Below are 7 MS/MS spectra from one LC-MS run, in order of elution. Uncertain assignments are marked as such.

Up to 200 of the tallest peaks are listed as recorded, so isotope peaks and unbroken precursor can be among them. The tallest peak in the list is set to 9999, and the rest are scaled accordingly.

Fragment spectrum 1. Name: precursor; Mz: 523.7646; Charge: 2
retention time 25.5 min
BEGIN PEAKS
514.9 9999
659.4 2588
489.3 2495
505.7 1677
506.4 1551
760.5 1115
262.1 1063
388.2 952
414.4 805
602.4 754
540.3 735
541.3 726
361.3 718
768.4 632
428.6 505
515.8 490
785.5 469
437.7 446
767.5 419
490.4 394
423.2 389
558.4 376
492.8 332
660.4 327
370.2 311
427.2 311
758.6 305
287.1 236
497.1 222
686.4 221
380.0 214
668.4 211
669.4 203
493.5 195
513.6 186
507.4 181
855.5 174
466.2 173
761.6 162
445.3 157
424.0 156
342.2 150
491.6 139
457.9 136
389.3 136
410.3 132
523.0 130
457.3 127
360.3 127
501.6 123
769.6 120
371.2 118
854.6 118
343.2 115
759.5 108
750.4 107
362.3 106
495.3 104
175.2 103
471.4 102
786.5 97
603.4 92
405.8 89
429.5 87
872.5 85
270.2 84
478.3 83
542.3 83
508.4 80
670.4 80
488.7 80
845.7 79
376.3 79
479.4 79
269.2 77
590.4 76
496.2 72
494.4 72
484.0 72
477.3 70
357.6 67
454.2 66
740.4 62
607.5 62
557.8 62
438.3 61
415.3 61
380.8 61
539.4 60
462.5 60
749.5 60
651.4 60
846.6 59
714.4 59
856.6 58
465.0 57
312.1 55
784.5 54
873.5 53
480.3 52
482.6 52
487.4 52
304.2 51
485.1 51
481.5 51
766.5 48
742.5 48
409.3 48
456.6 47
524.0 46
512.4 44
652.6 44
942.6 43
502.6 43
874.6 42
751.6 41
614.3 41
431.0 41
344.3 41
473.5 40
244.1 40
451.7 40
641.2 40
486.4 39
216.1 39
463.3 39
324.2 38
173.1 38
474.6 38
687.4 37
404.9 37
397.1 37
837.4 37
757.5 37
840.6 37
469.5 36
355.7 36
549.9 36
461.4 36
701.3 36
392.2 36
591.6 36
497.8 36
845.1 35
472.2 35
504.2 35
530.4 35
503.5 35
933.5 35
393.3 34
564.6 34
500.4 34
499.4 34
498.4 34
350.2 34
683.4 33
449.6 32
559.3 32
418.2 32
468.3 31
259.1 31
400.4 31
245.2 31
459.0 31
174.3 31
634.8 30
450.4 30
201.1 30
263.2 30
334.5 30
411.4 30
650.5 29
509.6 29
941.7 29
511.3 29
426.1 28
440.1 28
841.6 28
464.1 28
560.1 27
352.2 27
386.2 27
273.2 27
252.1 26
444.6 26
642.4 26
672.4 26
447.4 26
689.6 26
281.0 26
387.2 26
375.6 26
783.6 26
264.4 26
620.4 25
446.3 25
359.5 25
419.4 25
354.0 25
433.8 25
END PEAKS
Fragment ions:
* 262.1 = y2 +SR
* 361.3 = y3 +V
* 489.3 = y4 +Q
* 602.4 = y5 +I
* 659.4 = y6 +G
* 760.5 = y7 +T
* 287.1 = b3 +N(deam)GN
* 388.2 = b4 +T
* 558.4 = b6 +GI
* 686.4 = b7 +Q
* 785.5 = b8 +V
* 370.2 = b4-H2O
* 427.2 = b5-H2O
* 540.3 = b6-H2O
* 668.4 = b7-H2O
* 767.5 = b8-H2O
* 768.4 = b8-NH3
* 514.9 = precursor-H2O 2+
* 362.3 = y3 M+1
* 389.3 = b4 M+1
* 490.4 = y4 M+1
* 559.3 = b6 M+1
* 603.4 = y5 M+1
* 660.4 = y6 M+1
* 687.4 = b7 M+1
* 761.6 = y7 M+1
* 769.6 = b8-NH3 M+1
* 786.5 = b8 M+1
Proposed peptides:
- N(deam)GNTGIQVSR [98%]
Protein match: Putative cell wall binding repeat-containing protein (SAMN02745229_04032, A0A1M6G673)
Residues: 1549-1558

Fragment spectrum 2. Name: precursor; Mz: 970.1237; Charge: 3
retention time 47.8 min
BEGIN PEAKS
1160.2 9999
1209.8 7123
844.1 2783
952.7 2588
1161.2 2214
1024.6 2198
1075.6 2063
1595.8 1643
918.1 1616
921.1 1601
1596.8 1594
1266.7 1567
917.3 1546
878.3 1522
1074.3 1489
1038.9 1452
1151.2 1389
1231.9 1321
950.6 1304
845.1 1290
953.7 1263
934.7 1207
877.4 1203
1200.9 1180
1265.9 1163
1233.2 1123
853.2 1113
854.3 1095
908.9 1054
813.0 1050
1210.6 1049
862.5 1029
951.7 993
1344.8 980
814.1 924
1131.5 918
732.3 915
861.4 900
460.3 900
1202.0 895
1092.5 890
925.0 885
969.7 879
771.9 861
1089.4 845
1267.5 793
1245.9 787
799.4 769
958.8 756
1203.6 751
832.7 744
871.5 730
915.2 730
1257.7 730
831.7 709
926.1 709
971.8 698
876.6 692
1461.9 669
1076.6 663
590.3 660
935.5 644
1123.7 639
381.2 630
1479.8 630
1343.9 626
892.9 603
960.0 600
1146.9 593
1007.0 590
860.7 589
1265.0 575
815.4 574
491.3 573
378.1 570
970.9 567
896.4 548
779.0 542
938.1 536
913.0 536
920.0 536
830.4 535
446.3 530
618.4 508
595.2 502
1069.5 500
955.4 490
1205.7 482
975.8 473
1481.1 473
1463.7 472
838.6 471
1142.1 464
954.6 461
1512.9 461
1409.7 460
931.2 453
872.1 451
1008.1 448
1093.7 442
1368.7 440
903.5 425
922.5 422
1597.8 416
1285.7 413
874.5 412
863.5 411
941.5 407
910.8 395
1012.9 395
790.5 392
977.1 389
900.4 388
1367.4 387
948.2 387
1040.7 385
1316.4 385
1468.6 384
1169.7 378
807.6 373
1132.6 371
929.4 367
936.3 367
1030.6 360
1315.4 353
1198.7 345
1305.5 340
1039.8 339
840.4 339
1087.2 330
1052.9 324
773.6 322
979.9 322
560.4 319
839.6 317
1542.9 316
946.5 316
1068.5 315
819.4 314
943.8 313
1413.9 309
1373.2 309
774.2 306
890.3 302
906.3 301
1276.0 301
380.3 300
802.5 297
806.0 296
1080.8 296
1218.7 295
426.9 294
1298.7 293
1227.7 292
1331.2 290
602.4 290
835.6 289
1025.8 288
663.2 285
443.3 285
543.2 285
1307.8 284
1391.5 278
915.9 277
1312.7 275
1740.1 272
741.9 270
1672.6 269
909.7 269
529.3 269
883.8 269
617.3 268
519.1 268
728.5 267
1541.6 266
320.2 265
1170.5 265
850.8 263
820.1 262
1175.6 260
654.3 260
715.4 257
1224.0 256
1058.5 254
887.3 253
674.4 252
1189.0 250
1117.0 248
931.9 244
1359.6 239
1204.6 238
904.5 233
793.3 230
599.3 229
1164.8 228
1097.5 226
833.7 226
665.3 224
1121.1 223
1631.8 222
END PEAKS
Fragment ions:
* 446.3 = y4
* 732.3 = y7 +NGN(deam)
* 861.4 = y8 +E
* 1075.6 = y10 +VD
* 813.0 = y14 2+
* 921.1 = y16 2+ +TD
* 1038.9 = y18 2+ +HV
* 1074.3 = y19 2+ +A
* 1131.5 = y20 2+ +N
* 1160.2 = y21 2+ +G
* 1209.8 = y22 2+ +V
* 378.1 = b3 +YDV
* 491.3 = b4 +L
* 590.3 = b5 +V
* 1068.5 = b10
* 853.2 = b15 2+
* 917.3 = b16 2+ +E
* 1024.6 = b18 2+ +VD
* 1089.4 = b19 2+ +E
* 1231.9 = b22 2+ +NGN(deam)
* 1151.2 = y21-H2O 2+
* 908.9 = b16-NH3 2+ or b16-H2O 2+
* 1076.6 = y10 M+1
Proposed peptides:
- YDVLVGNAHVTDKEYEVDENGN(deam)PTTK [50%]
- YDVLVGNAHVTDKEYEVDEN(deam)GNPTTK [45%]
Protein match: Listeria/Bacterioides repeat-containing protein (SAMN02745229_03511, A0A1M6DFM6)
Residues: 1391-1416

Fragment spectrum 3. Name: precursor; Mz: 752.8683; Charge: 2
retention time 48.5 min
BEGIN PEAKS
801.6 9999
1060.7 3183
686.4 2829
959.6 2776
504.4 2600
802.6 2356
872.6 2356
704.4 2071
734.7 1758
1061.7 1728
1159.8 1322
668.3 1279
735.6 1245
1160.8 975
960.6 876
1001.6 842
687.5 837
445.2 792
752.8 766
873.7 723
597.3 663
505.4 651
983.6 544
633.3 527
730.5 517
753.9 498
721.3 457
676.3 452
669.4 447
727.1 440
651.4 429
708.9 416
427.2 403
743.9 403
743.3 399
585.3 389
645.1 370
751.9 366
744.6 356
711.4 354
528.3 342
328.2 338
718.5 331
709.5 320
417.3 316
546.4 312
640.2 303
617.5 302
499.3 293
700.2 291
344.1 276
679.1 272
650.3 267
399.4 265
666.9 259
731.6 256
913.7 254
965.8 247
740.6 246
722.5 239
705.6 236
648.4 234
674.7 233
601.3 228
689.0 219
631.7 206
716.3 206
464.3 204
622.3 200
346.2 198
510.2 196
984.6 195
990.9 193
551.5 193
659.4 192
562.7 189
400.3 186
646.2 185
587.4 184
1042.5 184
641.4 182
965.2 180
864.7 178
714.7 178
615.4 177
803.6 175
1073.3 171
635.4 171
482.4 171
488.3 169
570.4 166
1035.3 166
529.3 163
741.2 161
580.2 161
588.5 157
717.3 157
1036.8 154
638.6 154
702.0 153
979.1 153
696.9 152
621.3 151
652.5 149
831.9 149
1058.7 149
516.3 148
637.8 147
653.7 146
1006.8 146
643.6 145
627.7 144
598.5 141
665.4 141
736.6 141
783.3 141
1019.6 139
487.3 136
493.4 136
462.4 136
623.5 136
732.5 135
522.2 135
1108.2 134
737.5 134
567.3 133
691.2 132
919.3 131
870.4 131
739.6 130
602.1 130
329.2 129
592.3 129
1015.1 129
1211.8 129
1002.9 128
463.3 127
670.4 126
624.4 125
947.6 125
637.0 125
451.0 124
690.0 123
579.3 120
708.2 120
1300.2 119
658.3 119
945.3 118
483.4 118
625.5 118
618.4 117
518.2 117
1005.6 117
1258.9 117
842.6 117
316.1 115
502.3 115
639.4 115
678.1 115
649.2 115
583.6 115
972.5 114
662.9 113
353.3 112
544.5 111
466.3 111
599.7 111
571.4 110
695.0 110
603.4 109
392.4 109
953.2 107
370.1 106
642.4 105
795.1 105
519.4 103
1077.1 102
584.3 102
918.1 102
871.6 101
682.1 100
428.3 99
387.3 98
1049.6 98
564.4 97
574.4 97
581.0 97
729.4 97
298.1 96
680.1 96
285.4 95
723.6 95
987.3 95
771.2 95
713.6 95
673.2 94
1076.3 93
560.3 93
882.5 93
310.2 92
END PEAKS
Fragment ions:
* 504.4 = y4
* 617.5 = y5 +L
* 801.6 = y7 +PS
* 872.6 = y8 +A
* 959.6 = y9 +S
* 1060.7 = y10 +T
* 1159.8 = y11 +V
* 645.1 = y12 2+ +E
* 546.4 = b5
* 633.3 = b6 +S
* 1001.6 = b10
* 328.2 = b3-H2O
* 427.2 = b4-H2O
* 528.3 = b5-H2O
* 686.4 = b7-H2O
* 983.6 = b10-H2O
* 417.3 = a4
* 704.4 = b7 or y6
* 743.9 = precursor-H2O 2+
* 505.4 = y4 M+1
* 618.4 = y5 M+1
* 802.6 = y7 M+1
* 873.7 = y8 M+1
* 960.6 = y9 M+1
* 984.6 = b10-H2O M+1
* 1061.7 = y10 M+1
* 1160.8 = y11 M+1
Proposed peptides:
- TN(deam)EVTSAPSLPMTR [95%]
Protein match: Listeria/Bacterioides repeat-containing protein (SAMN02745229_03511, A0A1M6DFM6)
Residues: 762-775

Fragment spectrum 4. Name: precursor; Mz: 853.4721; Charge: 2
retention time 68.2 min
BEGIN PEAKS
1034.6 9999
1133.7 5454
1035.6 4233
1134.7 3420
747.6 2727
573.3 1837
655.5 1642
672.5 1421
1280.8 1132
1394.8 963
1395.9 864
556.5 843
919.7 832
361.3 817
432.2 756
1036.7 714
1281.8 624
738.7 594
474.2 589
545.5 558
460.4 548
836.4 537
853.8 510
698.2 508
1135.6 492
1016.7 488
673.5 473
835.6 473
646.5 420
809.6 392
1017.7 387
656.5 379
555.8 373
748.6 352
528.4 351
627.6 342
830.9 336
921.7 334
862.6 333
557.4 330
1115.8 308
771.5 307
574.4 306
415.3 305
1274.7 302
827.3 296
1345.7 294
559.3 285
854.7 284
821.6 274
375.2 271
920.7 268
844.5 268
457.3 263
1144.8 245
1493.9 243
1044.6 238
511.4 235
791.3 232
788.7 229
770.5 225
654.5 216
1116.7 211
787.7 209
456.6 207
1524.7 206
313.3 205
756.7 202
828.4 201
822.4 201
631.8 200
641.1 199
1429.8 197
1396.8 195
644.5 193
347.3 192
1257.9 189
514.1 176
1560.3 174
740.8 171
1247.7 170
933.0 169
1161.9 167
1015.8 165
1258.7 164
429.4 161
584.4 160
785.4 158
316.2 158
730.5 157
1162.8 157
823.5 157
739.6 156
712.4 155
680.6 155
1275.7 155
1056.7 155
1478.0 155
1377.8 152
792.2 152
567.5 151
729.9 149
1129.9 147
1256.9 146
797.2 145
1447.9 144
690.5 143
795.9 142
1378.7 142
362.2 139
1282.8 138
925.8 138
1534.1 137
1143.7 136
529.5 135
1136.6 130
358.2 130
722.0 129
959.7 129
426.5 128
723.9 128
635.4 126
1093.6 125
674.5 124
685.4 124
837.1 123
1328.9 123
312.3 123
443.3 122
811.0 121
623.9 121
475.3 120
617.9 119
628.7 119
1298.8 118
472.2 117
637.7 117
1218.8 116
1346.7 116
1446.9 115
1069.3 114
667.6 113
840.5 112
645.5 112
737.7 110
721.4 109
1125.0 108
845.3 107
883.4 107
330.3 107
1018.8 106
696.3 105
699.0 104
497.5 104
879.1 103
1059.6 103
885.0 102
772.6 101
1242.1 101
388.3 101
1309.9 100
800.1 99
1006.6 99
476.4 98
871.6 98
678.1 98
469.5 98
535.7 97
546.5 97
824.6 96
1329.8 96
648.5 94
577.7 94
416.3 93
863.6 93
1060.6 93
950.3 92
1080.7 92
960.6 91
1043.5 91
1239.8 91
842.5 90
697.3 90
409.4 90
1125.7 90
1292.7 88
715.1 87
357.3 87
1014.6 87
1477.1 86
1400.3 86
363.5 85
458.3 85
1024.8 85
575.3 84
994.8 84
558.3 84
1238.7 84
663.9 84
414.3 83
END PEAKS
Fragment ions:
* 361.3 = y3 +TIK
* 646.5 = y6 +TIA
* 747.6 = y7 +T
* 862.6 = y8 +D
* 919.7 = y9 +G
* 460.4 = y9 2+
* 1034.6 = y10 +N(deam)
* 1133.7 = y11 +V
* 1280.8 = y12 +F
* 1394.8 = y13 +N
* 1493.9 = y14 +V
* 573.3 = b5
* 672.5 = b6 +V
* 1274.7 = b12
* 1345.7 = b13 +A
* 415.3 = y4-NH3
* 528.4 = y5-NH3
* 1016.7 = y10-H2O
* 1115.8 = y11-H2O
* 556.5 = b5-NH3
* 654.5 = b6-H2O
* 655.5 = b6-NH3
* 770.5 = b7-NH3
* 362.2 = y3 M+1
* 416.3 = y4-NH3 M+1
* 529.5 = y5-NH3 M+1
* 557.4 = b5-NH3 M+1
* 574.4 = b5 M+1
* 656.5 = b6-NH3 M+1
* 673.5 = b6 M+1
* 748.6 = y7 M+1
* 863.6 = y8 M+1
* 920.7 = y9 M+1
* 1035.6 = y10 M+1
* 1134.7 = y11 M+1
* 1275.7 = b12 M+1
* 1281.8 = y12 M+1
* 1346.7 = b13 M+1
* 1395.9 = y13 M+1
Proposed peptides:
- LVVNFVN(deam)GDTTIATIK [99%]
Protein match: Listeria/Bacterioides repeat-containing protein (SAMN02745229_03511, A0A1M6DFM6)
Residues: 556-571

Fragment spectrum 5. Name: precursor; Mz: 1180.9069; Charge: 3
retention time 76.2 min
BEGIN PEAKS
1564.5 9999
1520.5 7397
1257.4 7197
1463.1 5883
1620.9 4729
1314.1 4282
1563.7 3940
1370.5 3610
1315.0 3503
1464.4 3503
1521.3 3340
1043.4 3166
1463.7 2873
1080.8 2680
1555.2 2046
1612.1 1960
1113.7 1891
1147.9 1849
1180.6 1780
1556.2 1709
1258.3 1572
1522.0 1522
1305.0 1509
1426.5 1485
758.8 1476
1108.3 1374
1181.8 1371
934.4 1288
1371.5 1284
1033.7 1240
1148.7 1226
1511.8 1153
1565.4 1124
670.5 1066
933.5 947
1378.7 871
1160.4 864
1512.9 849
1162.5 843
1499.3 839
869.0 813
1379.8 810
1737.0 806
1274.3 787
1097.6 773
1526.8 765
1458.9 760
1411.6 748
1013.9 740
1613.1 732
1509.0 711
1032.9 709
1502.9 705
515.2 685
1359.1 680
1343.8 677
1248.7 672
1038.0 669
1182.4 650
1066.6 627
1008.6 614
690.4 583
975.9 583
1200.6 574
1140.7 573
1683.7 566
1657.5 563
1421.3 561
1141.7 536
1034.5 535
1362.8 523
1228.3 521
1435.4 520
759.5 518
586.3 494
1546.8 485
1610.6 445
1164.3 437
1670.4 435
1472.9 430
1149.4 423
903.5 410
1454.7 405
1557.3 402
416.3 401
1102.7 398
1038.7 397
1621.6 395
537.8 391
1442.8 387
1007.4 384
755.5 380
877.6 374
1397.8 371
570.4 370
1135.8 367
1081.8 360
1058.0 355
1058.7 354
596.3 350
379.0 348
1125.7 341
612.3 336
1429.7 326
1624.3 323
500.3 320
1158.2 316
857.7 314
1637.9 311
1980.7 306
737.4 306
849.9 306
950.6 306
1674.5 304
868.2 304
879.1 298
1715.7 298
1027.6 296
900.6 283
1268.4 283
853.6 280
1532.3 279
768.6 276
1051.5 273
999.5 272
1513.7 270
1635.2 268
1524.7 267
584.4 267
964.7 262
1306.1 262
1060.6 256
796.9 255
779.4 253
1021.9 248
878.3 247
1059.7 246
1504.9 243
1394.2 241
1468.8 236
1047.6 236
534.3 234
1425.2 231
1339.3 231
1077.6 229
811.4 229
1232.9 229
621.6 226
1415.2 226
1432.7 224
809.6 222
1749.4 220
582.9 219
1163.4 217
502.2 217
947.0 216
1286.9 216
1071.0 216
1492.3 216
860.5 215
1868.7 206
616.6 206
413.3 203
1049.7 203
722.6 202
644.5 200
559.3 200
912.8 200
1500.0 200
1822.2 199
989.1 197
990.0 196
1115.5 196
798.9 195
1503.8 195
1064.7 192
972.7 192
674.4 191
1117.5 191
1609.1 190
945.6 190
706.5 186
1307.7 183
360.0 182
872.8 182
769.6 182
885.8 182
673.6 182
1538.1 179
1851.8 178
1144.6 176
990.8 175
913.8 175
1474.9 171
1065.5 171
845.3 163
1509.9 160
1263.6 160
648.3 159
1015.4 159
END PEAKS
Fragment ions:
* 759.5 = y6
* 1060.6 = y8 +WD
* 934.4 = y14 2+
* 1257.4 = y20 2+
* 1314.1 = y21 2+ +I
* 1370.5 = y22 2+ +I
* 1463.1 = y24 2+ +GQ
* 1520.5 = y25 2+ +N
* 1563.7 = y26 2+ +S
* 1113.7 = y28 3+ +VI
* 413.3 = b4
* 500.3 = b5 +S
* 1472.9 = b14
* 1162.5 = b21 2+
* 1305.0 = y21-H2O 2+
* 1080.8 = b20 2+ or y27 3+
Proposed peptides:
- SLVISNGQIIFANDAEEENDYRWDKDN(deam)LLR isolated at M+2 [55%]
- SLVISNGQIIFAN(deam)DAEEENDYRWDKDNLLR isolated at M+2 [25%]
- SLVISNGQIIFANDAEEEN(deam)DYRWDKDNLLR isolated at M+2 [5%]
Protein match: Ig-like domain (Group 3) (SAMN02745229_03264, A0A1M6C3D4)
Residues: 149-178

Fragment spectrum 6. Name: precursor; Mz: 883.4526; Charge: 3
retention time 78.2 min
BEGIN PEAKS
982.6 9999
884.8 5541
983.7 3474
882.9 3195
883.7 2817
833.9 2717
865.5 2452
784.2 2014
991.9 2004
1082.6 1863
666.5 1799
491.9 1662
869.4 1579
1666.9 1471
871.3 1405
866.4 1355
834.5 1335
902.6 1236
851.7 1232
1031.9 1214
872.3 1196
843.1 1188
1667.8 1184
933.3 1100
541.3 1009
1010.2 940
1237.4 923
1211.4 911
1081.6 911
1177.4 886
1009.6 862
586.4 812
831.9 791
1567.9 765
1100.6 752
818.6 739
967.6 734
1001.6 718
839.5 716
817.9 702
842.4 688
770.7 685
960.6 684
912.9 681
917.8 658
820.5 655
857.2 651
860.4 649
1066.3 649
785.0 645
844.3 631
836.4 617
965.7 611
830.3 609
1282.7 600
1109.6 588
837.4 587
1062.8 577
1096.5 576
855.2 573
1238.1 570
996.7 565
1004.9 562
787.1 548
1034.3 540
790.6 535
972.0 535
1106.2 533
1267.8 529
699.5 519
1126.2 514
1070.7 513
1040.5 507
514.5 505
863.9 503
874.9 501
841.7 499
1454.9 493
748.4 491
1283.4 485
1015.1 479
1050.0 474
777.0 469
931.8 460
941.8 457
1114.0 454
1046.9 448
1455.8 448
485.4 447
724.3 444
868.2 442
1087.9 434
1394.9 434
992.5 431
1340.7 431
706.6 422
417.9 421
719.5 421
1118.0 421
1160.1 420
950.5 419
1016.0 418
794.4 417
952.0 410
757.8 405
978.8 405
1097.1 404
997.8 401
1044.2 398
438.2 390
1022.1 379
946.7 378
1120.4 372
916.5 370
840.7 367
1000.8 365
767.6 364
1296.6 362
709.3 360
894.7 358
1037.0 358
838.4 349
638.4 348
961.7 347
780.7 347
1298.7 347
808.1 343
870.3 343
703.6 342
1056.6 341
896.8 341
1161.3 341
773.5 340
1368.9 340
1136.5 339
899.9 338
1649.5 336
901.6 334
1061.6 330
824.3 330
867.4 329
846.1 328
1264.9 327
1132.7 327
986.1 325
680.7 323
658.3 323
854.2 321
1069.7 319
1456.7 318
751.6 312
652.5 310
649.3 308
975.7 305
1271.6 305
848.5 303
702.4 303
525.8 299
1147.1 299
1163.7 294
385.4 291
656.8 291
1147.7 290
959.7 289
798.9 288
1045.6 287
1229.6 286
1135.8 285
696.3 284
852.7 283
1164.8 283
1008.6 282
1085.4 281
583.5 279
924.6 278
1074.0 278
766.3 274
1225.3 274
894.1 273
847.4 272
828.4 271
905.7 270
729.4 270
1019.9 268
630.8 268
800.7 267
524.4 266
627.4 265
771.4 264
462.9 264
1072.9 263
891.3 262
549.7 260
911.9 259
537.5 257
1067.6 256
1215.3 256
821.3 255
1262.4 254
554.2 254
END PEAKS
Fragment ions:
* 485.4 = y3 +FYR
* 586.4 = y4 +T
* 699.5 = y5 +I
* 982.6 = y8 +PGE
* 491.9 = y8 2+
* 1081.6 = y9 +V
* 541.3 = y9 2+
* 991.9 = y18 2+
* 1211.4 = y22 2+
* 666.5 = b6
* 767.6 = b7 +T
* 1040.5 = b10 +N(deam)GT
* 1282.7 = b12 +LE
* 1454.9 = b14 +GD
* 1567.9 = b15 +I
* 1666.9 = b16 +V
* 833.9 = b16 2+
* 1031.9 = b20 2+
* 1082.6 = b21 2+ +T
* 865.5 = b8-NH3
* 866.4 = b8-NH3 M+1
* 983.7 = y8 M+1
* 1455.8 = b14 M+1
* 1667.8 = b16 M+1
Proposed peptides:
- NLPIEVTN(deam)GTLEGDIVPGEITFYR [95%]
Protein match: L-fucose isomerase (SAMN02745229_03250, A0A1M6BYV3)
Residues: 375-398

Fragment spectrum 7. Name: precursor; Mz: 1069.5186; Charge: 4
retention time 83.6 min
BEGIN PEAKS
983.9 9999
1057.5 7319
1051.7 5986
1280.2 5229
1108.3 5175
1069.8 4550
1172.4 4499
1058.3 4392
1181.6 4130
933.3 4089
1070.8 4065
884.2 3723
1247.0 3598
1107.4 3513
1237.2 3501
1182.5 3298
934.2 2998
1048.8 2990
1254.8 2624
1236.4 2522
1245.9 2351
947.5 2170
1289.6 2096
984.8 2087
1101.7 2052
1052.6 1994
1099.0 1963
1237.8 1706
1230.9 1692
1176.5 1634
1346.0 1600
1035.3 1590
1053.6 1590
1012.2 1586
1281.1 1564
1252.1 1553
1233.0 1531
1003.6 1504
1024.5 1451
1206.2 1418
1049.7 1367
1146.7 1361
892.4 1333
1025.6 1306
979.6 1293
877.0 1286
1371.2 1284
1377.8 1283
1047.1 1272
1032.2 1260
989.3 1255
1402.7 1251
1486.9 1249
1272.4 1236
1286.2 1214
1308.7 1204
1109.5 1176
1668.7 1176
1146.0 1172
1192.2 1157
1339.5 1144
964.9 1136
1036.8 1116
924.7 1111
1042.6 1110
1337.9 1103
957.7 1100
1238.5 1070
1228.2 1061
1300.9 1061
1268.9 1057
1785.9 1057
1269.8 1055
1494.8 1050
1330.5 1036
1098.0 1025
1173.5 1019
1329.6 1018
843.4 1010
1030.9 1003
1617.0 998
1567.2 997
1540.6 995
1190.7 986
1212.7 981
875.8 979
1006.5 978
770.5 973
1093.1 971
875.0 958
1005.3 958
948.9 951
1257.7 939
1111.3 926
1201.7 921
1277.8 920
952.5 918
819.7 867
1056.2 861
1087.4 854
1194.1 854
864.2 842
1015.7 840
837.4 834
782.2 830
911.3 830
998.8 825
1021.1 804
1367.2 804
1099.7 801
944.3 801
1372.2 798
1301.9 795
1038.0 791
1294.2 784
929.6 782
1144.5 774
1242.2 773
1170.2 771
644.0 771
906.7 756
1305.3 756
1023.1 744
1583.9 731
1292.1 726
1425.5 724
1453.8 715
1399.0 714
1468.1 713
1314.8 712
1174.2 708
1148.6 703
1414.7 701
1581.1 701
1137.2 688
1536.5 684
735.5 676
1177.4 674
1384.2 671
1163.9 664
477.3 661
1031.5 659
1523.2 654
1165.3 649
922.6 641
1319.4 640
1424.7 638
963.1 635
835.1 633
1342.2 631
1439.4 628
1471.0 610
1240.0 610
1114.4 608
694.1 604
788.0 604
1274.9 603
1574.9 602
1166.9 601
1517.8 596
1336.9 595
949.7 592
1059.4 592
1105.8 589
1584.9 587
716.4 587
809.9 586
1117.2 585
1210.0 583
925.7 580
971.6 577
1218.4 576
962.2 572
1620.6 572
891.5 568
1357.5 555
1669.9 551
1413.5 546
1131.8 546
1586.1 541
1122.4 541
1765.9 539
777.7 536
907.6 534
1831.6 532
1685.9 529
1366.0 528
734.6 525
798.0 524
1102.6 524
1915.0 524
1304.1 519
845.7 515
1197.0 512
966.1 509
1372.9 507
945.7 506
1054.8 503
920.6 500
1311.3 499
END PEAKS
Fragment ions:
* 983.9 = y17 2+
* 1057.5 = y18 2+ +F
* 1108.3 = y19 2+ +T
* 1181.6 = y20 2+ +F
* 1257.7 = b12
* 1685.9 = b16
* 1030.9 = b19 2+ +VEF
* 1377.8 = b25 2+
* 1237.2 = y21-H2O 2+
* 952.5 = b9-H2O
Proposed peptides:
- ISSYGEEGFTGELDVTVEFTFTDN(deam)NELVIEYLATTNKK [35%]
- ISSYGEEGFTGELDVTVEFTFTDNN(deam)ELVIEYLATTNKK [35%]
- ISSYGEEGFTGELDVTVEFTFTDNNELVIEYLATTN(deam)KK [20%]
Protein match: Aldose 1-epimerase (PRMUPPPA20_09420, A0A1M7JJE0)
Residues: 143-180

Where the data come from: Seven gut bacterial species were grown in YCFA medium with wheat straw fiber or fructose as single cultures, pairwise cultures and four-member consortia to test how community partners reshape each species' proteome. Cell pellets and culture supernatants were profiled by GeLC-MS/MS or fractionated shotgun proteomics. Pellets sonicated, supernatant proteins enriched with StrataClean beads; SDS-PAGE lanes cut and in-gel digested (pairwise pellets: S-Trap plus basic pH RP fractionation). C18 nanoLC 100 min gradient, CID on LTQ Orbitrap, Orbitrap Velos Pro or Orbitrap Elite. Cleaved with trypsin. Fragmentation type: CID. MS2 resolution: low (0.5 m/z tolerance).